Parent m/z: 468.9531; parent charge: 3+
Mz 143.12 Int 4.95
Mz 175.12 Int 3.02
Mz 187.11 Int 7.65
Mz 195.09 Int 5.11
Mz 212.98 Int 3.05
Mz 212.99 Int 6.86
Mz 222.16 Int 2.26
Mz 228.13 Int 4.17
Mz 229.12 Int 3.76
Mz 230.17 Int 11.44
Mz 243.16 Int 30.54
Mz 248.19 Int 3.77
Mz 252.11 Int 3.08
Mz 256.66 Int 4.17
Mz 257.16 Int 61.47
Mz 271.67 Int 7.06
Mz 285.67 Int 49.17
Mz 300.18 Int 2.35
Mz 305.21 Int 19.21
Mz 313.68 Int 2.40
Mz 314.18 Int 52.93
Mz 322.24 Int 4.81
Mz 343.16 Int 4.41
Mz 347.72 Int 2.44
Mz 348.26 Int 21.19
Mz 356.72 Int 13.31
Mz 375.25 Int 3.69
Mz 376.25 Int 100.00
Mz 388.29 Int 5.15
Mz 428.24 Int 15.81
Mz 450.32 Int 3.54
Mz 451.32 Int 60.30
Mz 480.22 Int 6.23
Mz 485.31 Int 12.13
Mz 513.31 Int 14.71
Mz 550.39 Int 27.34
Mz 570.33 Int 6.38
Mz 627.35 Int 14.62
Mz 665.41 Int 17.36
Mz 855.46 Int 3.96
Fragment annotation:
ion	m/z
y1 +K(tmtpro)	451.32
y2 +V	550.39
y3 +D	665.41
b1 +(tmtpro)-A	376.25
b2 +H	513.31
b2++	257.16
b3 +G	570.33
b3++	285.67
b4 +G	627.35
b4++	314.18
b6 +ID	855.46
b6++	428.24
a1	348.26
a2	485.31
HG internal	195.09
GGI internal	228.13
ID internal	229.12
HGG internal	252.11
GGID internal	343.16
cleaved tag	305.21
Best hit: (tmtpro)-AHGGIDVK(tmtpro)
Posterior probability: 99%
Calculated monoisotopic mass: 1403.8382 Da; Precursor mass error: -0.5 ppm; Intensity explained: 79%; Bond coverage: 7 of 7; Observed mass: 1403.837 Da; Order not fixed by the main ion series: none

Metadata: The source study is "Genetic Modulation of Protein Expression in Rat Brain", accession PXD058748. Source species: Rattus norvegicus. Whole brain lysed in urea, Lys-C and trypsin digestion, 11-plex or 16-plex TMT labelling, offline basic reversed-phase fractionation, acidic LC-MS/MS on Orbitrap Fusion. Sample conditions: material: whole brain. For digestion, trypsin was used. The spectra come from Orbitrap Fusion, and fragmentation was by HCD.